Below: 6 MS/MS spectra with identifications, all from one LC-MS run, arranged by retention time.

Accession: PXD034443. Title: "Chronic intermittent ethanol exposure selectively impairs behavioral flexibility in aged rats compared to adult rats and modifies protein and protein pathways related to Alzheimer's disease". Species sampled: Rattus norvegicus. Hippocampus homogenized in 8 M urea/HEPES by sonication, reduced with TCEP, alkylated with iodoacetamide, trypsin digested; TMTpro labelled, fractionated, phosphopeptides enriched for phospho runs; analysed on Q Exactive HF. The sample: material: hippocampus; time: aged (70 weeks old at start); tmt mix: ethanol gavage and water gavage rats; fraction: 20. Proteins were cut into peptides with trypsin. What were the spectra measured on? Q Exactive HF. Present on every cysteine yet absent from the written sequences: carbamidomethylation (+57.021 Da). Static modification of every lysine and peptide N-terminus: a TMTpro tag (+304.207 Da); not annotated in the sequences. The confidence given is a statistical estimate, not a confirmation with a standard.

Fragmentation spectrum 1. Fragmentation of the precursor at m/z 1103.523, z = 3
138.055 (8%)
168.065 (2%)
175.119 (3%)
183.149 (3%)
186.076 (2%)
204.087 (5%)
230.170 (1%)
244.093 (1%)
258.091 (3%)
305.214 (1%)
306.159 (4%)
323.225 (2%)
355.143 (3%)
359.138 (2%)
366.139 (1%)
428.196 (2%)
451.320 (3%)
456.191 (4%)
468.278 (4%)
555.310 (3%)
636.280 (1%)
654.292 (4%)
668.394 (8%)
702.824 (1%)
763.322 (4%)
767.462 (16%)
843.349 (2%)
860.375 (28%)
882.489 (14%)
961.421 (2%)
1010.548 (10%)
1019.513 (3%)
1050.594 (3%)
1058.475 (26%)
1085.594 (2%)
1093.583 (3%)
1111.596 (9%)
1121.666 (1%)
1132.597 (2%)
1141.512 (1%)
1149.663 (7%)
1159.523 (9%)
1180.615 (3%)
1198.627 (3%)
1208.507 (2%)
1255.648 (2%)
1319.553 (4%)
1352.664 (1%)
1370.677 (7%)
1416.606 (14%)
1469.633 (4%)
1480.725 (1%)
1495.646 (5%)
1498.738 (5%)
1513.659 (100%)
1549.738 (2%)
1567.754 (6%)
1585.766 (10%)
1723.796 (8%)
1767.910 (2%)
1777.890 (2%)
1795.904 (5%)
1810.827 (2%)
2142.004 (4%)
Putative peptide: YSLVDQTSGDQSPLPPCTPTPPCAEMR
Estimated confidence: 0.99
Could also be: nothing close
Annotated peaks:
138.055 (8%) <?>
168.065 (2%) <?>
175.119 (3%) <y_1>
183.149 (3%) <?>
186.076 (2%) <?>
204.087 (5%) <?>
230.170 (1%) <?>
244.093 (1%) <int. DQ>
258.091 (3%) <int. PC>
305.214 (1%) <tag ion>
306.159 (4%) <y_2>
323.225 (2%) <?>
355.143 (3%) <int. PPC>
359.138 (2%) <int. PCT>
366.139 (1%) <?>
428.196 (2%) <?>
451.320 (3%) <?>
456.191 (4%) <int. PPCT>
468.278 (4%) <b_1>
555.310 (3%) <b_2>
636.280 (1%) <?>
654.292 (4%) <int. PPCTPT>
668.394 (8%) <b_3>
702.824 (1%) <?>
763.322 (4%) <y_6>
767.462 (16%) <b_4>
843.349 (2%) <y_7-NH3>
860.375 (28%) <y_7>
882.489 (14%) <b_5>
961.421 (2%) <y_8>
1010.548 (10%) <b_6>
1019.513 (3%) <?>
1050.594 (3%) <?>
1058.475 (26%) <y_9>
1085.594 (2%) <?>
1093.583 (3%) <b_7-H2O>
1111.596 (9%) <b_7>
1121.666 (1%) <?>
1132.597 (2%) <?>
1141.512 (1%) <y_10-H2O>
1149.663 (7%) <?>
1159.523 (9%) <y_10>
1180.615 (3%) <b_8-H2O>
1198.627 (3%) <b_8>
1208.507 (2%) <?>
1255.648 (2%) <b_9>
1319.553 (4%) <y_11>
1352.664 (1%) <b_10-H2O>
1370.677 (7%) <b_10>
1416.606 (14%) <y_12>
1469.633 (4%) <?>
1480.725 (1%) <b_11-H2O>
1495.646 (5%) <y_13-H2O>
1498.738 (5%) <b_11>
1513.659 (100%) <y_13>
1549.738 (2%) <?>
1567.754 (6%) <b_12-H2O>
1585.766 (10%) <b_12>
1723.796 (8%) <y_15>
1767.910 (2%) <a_14>
1777.890 (2%) <b_14-H2O>
1795.904 (5%) <b_14>
1810.827 (2%) <y_16>
2142.004 (4%) <?>

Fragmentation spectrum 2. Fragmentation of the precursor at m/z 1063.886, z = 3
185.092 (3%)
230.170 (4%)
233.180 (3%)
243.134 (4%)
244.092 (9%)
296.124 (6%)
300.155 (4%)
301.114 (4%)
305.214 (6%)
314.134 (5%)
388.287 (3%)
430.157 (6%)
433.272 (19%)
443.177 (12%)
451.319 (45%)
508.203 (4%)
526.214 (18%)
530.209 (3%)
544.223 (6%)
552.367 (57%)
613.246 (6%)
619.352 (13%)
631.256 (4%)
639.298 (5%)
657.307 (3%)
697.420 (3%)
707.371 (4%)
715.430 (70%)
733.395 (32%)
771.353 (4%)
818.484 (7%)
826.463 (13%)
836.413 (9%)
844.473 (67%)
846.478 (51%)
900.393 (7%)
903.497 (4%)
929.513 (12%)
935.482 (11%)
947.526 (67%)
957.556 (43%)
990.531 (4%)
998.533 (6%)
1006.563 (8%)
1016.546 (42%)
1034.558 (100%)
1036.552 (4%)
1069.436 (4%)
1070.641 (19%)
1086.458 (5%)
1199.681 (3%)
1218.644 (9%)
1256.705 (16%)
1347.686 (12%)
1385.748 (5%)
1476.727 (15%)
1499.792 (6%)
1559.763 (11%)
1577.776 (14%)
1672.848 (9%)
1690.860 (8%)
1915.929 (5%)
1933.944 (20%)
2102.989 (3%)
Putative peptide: QWNLTSPSEETLNEGELLEYTK
Estimated confidence: 0.99
Could also be: nothing close
Annotated peaks:
185.092 (3%) <int. SP>
230.170 (4%) <?>
233.180 (3%) <?>
243.134 (4%) <int. EL>
244.092 (9%) <int. NE>
296.124 (6%) <int. PSE-H2O>
300.155 (4%) <int. GEL>
301.114 (4%) <int. NEG>
305.214 (6%) <tag ion>
314.134 (5%) <int. PSE>
388.287 (3%) <?>
430.157 (6%) <int. NEGE>
433.272 (19%) <b_1>
443.177 (12%) <int. PSEE>
451.319 (45%) <y_1>
508.203 (4%) <?>
526.214 (18%) <?>
530.209 (3%) <?>
544.223 (6%) <int. PSEET>
552.367 (57%) <y_2>
613.246 (6%) <?>
619.352 (13%) <b_2>
631.256 (4%) <?>
639.298 (5%) <?>
657.307 (3%) <int. PSEETL>
697.420 (3%) <y_3-H2O>
707.371 (4%) <?>
715.430 (70%) <y_3>
733.395 (32%) <b_3>
771.353 (4%) <?>
818.484 (7%) <a_4>
826.463 (13%) <y_4-H2O>
836.413 (9%) <?>
844.473 (67%) <y_4>
846.478 (51%) <b_4>
900.393 (7%) <?>
903.497 (4%) <?>
929.513 (12%) <b_5-H2O>
935.482 (11%) <?>
947.526 (67%) <b_5>
957.556 (43%) <y_5>
990.531 (4%) <?>
998.533 (6%) <?>
1006.563 (8%) <a_6>
1016.546 (42%) <b_6-H2O>
1034.558 (100%) <b_6>
1036.552 (4%) <?>
1069.436 (4%) <?>
1070.641 (19%) <y_6>
1086.458 (5%) <?>
1199.681 (3%) <y_7>
1218.644 (9%) <b_8>
1256.705 (16%) <y_8>
1347.686 (12%) <b_9>
1385.748 (5%) <y_9>
1476.727 (15%) <b_10>
1499.792 (6%) <y_10>
1559.763 (11%) <b_11-H2O>
1577.776 (14%) <b_11>
1672.848 (9%) <b_12-H2O>
1690.860 (8%) <b_12>
1915.929 (5%) <b_14-H2O>
1933.944 (20%) <b_14>
2102.989 (3%) <b_16-NH3>

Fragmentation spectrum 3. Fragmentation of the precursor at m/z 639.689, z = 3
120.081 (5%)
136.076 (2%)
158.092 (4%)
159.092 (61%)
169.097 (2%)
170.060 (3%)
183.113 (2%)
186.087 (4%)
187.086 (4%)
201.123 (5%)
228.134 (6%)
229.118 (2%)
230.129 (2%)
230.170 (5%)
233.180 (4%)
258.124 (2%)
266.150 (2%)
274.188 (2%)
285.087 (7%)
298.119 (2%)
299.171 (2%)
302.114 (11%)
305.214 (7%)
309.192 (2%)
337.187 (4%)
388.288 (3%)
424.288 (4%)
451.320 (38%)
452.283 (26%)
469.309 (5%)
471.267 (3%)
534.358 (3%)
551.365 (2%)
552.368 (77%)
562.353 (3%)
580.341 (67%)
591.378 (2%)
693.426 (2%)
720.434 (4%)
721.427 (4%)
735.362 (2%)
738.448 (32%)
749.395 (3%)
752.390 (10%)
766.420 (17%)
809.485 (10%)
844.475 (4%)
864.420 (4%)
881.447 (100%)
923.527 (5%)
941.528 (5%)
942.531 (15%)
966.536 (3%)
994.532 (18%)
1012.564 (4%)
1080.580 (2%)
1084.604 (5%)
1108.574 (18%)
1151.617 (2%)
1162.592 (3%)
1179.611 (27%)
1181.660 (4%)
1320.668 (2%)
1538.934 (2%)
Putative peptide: FQWDLNAWTK
Estimated confidence: 0.99
Could also be: nothing close
Annotated peaks:
120.081 (5%) <immonium F>
136.076 (2%) <?>
158.092 (4%) <int. NA-CO>
159.092 (61%) <immonium W>
169.097 (2%) <?>
170.060 (3%) <?>
183.113 (2%) <?>
186.087 (4%) <int. NA>
187.086 (4%) <?>
201.123 (5%) <int. DL-CO>
228.134 (6%) <int. LN>
229.118 (2%) <int. DL>
230.129 (2%) <int. AW-CO>
230.170 (5%) <?>
233.180 (4%) <?>
258.124 (2%) <int. AW>
266.150 (2%) <?>
274.188 (2%) <?>
285.087 (7%) <?>
298.119 (2%) <?>
299.171 (2%) <int. LNA>
302.114 (11%) <int. WD>
305.214 (7%) <tag ion>
309.192 (2%) <?>
337.187 (4%) <?>
388.288 (3%) <?>
424.288 (4%) <a_1>
451.320 (38%) <y_1>
452.283 (26%) <b_1>
469.309 (5%) <?>
471.267 (3%) <?>
534.358 (3%) <y_2-H2O>
551.365 (2%) <?>
552.368 (77%) <y_2>
562.353 (3%) <?>
580.341 (67%) <b_2>
591.378 (2%) <?>
693.426 (2%) <?>
720.434 (4%) <y_3-H2O>
721.427 (4%) <y_3-NH3>
735.362 (2%) <?>
738.448 (32%) <y_3>
749.395 (3%) <b_3-NH3>
752.390 (10%) <?>
766.420 (17%) <b_3>
809.485 (10%) <y_4>
844.475 (4%) <?>
864.420 (4%) <b_4-NH3>
881.447 (100%) <b_4>
923.527 (5%) <y_5>
941.528 (5%) <?>
942.531 (15%) <?>
966.536 (3%) <a_5>
994.532 (18%) <b_5>
1012.564 (4%) <?>
1080.580 (2%) <a_6>
1084.604 (5%) <?>
1108.574 (18%) <b_6>
1151.617 (2%) <a_7>
1162.592 (3%) <b_7-NH3>
1179.611 (27%) <b_7>
1181.660 (4%) <?>
1320.668 (2%) <?>
1538.934 (2%) <?>

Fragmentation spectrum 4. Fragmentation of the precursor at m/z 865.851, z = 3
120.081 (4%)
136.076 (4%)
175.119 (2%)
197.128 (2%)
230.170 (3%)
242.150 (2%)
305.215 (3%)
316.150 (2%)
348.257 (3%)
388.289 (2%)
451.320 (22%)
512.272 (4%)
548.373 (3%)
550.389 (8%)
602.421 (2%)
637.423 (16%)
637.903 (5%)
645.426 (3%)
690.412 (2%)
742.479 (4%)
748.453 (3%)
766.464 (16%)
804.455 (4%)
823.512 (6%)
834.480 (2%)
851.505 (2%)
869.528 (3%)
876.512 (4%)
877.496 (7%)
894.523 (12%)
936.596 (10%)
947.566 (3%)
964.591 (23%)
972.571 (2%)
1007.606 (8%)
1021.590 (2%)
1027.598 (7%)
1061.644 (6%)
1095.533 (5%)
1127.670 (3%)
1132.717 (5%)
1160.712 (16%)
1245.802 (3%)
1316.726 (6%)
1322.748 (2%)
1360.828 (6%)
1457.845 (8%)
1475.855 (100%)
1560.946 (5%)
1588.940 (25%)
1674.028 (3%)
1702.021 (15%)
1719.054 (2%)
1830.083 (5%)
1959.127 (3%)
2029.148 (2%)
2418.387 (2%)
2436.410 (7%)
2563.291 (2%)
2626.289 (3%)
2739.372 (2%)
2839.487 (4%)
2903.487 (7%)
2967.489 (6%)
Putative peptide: RYNIIPVLSDILQESVK
Estimated confidence: 0.99
Could also be: nothing close
Annotated peaks:
120.081 (4%) <?>
136.076 (4%) <immonium Y>
175.119 (2%) <?>
197.128 (2%) <int. PV>
230.170 (3%) <?>
242.150 (2%) <int. LQ>
305.215 (3%) <tag ion>
316.150 (2%) <int. LSD>
348.257 (3%) <?>
388.289 (2%) <?>
451.320 (22%) <y_1>
512.272 (4%) <int. PVLSD>
548.373 (3%) <?>
550.389 (8%) <y_2>
602.421 (2%) <?>
637.423 (16%) <y_3>
637.903 (5%) <?>
645.426 (3%) <?>
690.412 (2%) <?>
742.479 (4%) <?>
748.453 (3%) <y_4-H2O>
766.464 (16%) <y_4>
804.455 (4%) <?>
823.512 (6%) <a_4>
834.480 (2%) <b_4-NH3>
851.505 (2%) <b_4>
869.528 (3%) <?>
876.512 (4%) <y_5-H2O>
877.496 (7%) <y_5-NH3>
894.523 (12%) <y_5>
936.596 (10%) <a_5>
947.566 (3%) <b_5-NH3>
964.591 (23%) <b_5>
972.571 (2%) <?>
1007.606 (8%) <y_6>
1021.590 (2%) <?>
1027.598 (7%) <?>
1061.644 (6%) <b_6>
1095.533 (5%) <?>
1127.670 (3%) <?>
1132.717 (5%) <a_7>
1160.712 (16%) <b_7>
1245.802 (3%) <?>
1316.726 (6%) <?>
1322.748 (2%) <y_9>
1360.828 (6%) <b_9>
1457.845 (8%) <b_10-H2O>
1475.855 (100%) <b_10>
1560.946 (5%) <a_11>
1588.940 (25%) <b_11>
1674.028 (3%) <a_12>
1702.021 (15%) <b_12>
1719.054 (2%) <?>
1830.083 (5%) <b_13>
1959.127 (3%) <b_14>
2029.148 (2%) <b_15-NH3>
2418.387 (2%) <?>
2436.410 (7%) <?>
2563.291 (2%) <?>
2626.289 (3%) <?>
2739.372 (2%) <?>
2839.487 (4%) <?>
2903.487 (7%) <?>
2967.489 (6%) <?>

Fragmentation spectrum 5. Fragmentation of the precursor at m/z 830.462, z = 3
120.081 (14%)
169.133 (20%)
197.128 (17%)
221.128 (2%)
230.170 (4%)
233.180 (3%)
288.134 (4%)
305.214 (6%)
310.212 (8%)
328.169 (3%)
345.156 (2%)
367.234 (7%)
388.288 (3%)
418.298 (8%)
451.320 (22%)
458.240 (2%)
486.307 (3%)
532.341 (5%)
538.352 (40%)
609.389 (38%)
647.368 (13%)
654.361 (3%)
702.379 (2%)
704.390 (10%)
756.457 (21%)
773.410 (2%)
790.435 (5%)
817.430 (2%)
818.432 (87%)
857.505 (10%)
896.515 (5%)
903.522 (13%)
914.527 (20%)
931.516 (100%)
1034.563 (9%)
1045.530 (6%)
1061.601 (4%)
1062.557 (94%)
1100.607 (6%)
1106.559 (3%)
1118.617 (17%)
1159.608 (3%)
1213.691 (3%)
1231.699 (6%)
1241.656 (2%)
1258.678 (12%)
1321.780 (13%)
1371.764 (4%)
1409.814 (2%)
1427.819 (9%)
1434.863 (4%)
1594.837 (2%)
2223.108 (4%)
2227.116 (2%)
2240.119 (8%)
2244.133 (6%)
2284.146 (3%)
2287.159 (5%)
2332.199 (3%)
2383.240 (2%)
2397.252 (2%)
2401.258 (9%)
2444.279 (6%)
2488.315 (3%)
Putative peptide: LNDGNLMPVLGFGTFASK
Estimated confidence: 0.99
Could also be: nothing close
Annotated peaks:
120.081 (14%) <immonium F>
169.133 (20%) <int. PV-CO>
197.128 (17%) <int. PV>
221.128 (2%) <?>
230.170 (4%) <?>
233.180 (3%) <?>
288.134 (4%) <?>
305.214 (6%) <tag ion>
310.212 (8%) <int. PVL>
328.169 (3%) <int. MPV>
345.156 (2%) <?>
367.234 (7%) <int. PVLG>
388.288 (3%) <?>
418.298 (8%) <b_1>
451.320 (22%) <y_1>
458.240 (2%) <?>
486.307 (3%) <?>
532.341 (5%) <b_2>
538.352 (40%) <y_2>
609.389 (38%) <y_3>
647.368 (13%) <b_3>
654.361 (3%) <?>
702.379 (2%) <?>
704.390 (10%) <b_4>
756.457 (21%) <y_4>
773.410 (2%) <?>
790.435 (5%) <a_5>
817.430 (2%) <?>
818.432 (87%) <b_5>
857.505 (10%) <y_5>
896.515 (5%) <y_6-H2O>
903.522 (13%) <a_6>
914.527 (20%) <y_6>
931.516 (100%) <b_6>
1034.563 (9%) <a_7>
1045.530 (6%) <b_7-NH3>
1061.601 (4%) <y_7>
1062.557 (94%) <b_7>
1100.607 (6%) <y_8-H2O>
1106.559 (3%) <?>
1118.617 (17%) <y_8>
1159.608 (3%) <b_8>
1213.691 (3%) <y_9-H2O>
1231.699 (6%) <y_9>
1241.656 (2%) <b_9-NH3>
1258.678 (12%) <b_9>
1321.780 (13%) <?>
1371.764 (4%) <b_10>
1409.814 (2%) <y_11-H2O>
1427.819 (9%) <y_11>
1434.863 (4%) <?>
1594.837 (2%) <?>
2223.108 (4%) <?>
2227.116 (2%) <?>
2240.119 (8%) <?>
2244.133 (6%) <?>
2284.146 (3%) <?>
2287.159 (5%) <?>
2332.199 (3%) <?>
2383.240 (2%) <?>
2397.252 (2%) <?>
2401.258 (9%) <?>
2444.279 (6%) <?>
2488.315 (3%) <?>

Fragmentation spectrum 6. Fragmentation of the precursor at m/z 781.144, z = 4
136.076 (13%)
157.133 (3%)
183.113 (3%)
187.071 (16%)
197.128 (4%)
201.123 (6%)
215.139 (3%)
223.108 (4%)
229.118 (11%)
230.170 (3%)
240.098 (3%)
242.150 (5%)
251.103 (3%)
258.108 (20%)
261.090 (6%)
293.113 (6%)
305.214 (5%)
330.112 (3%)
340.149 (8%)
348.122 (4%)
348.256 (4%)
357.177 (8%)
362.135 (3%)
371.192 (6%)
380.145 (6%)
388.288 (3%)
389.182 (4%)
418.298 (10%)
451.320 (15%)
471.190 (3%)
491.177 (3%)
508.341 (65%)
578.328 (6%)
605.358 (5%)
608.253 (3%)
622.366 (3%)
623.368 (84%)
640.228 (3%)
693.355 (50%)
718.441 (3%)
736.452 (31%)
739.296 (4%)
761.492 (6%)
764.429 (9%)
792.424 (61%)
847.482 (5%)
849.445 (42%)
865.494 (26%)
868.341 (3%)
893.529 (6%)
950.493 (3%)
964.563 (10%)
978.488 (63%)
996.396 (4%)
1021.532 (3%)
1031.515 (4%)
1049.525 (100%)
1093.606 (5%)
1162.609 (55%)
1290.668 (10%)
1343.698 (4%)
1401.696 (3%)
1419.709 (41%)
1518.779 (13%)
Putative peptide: LCDVGEAIQEVMESYEVEIDGK
Estimated confidence: 0.99
Could also be: nothing close
Annotated peaks:
136.076 (13%) <immonium Y>
157.133 (3%) <?>
183.113 (3%) <?>
187.071 (16%) <int. GE>
197.128 (4%) <?>
201.123 (6%) <int. EV-CO>
215.139 (3%) <?>
223.108 (4%) <int. SY-CO>
229.118 (11%) <int. EV>
230.170 (3%) <?>
240.098 (3%) <int. QE-H2O>
242.150 (5%) <int. IQ>
251.103 (3%) <int. SY>
258.108 (20%) <int. QE>
261.090 (6%) <int. ME>
293.113 (6%) <int. YE>
305.214 (5%) <tag ion>
330.112 (3%) <int. MES-H2O>
340.149 (8%) <?>
348.122 (4%) <int. MES>
348.256 (4%) <?>
357.177 (8%) <int. QEV>
362.135 (3%) <int. ESY-H2O>
371.192 (6%) <int. IQE>
380.145 (6%) <int. ESY>
388.288 (3%) <?>
389.182 (4%) <?>
418.298 (10%) <b_1>
451.320 (15%) <y_1>
471.190 (3%) <?>
491.177 (3%) <?>
508.341 (65%) <y_2>
578.328 (6%) <b_2>
605.358 (5%) <y_3-H2O>
608.253 (3%) <?>
622.366 (3%) <?>
623.368 (84%) <y_3>
640.228 (3%) <?>
693.355 (50%) <b_3>
718.441 (3%) <y_4-H2O>
736.452 (31%) <y_4>
739.296 (4%) <?>
761.492 (6%) <?>
764.429 (9%) <a_4>
792.424 (61%) <b_4>
847.482 (5%) <y_5-H2O>
849.445 (42%) <b_5>
865.494 (26%) <y_5>
868.341 (3%) <?>
893.529 (6%) <?>
950.493 (3%) <a_6>
964.563 (10%) <y_6>
978.488 (63%) <b_6>
996.396 (4%) <?>
1021.532 (3%) <a_7>
1031.515 (4%) <b_7-H2O>
1049.525 (100%) <b_7>
1093.606 (5%) <y_7>
1162.609 (55%) <b_8>
1290.668 (10%) <b_9>
1343.698 (4%) <y_9>
1401.696 (3%) <b_10-H2O>
1419.709 (41%) <b_10>
1518.779 (13%) <b_11>